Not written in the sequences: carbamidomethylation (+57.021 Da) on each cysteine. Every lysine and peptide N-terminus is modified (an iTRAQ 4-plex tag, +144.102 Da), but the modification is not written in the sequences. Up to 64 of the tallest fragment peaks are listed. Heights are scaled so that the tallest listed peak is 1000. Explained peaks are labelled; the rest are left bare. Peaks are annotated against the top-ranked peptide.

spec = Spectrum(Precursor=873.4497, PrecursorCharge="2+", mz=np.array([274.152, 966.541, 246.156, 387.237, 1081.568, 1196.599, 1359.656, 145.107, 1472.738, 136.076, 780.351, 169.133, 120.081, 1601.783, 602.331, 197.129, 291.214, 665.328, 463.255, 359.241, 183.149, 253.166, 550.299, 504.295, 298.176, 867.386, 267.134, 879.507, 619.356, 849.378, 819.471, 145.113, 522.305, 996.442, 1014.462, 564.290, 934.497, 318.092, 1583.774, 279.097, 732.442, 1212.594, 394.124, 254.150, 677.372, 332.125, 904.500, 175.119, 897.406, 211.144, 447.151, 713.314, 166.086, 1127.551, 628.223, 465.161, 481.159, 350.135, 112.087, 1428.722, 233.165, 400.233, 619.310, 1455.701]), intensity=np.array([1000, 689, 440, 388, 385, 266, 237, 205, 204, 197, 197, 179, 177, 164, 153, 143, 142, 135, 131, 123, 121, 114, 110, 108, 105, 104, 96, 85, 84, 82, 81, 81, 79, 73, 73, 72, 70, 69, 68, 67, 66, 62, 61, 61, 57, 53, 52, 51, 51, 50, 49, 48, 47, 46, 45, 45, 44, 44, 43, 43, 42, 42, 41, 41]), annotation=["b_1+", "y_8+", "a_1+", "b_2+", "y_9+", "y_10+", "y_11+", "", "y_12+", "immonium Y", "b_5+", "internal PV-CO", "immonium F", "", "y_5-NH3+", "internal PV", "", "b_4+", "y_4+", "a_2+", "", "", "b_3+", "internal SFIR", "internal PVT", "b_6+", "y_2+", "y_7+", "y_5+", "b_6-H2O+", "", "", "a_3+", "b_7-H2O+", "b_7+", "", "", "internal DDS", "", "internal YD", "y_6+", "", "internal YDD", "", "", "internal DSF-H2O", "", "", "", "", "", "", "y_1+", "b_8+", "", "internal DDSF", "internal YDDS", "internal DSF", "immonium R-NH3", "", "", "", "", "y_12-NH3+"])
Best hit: EIYDDSFIRPVTF
Confidence in the match: near certain, 99%
Mods: only the fixed ones
Chemical formula: C79[13C]3H120N17[15N]O24
Calculated mass: 1744.8794 Da
Precursor error: +3.1 ppm
Matched intensity: 79%
Bond coverage: 11 of 12
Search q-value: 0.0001
Source protein: UDP-glucose:glycoprotein glucosyltransferase 1 (Uggt1, Q6P5E4)
Location: 751-763
Species: Mus musculus
Residues whose order the peaks leave open: P10-V11

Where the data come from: Biological source: Mus musculus. Sample details: material: sperm; itraq mix: Cmtm4 knockout and wild type. The peptides result from digestion with trypsin. Note that the instrument was Q Exactive.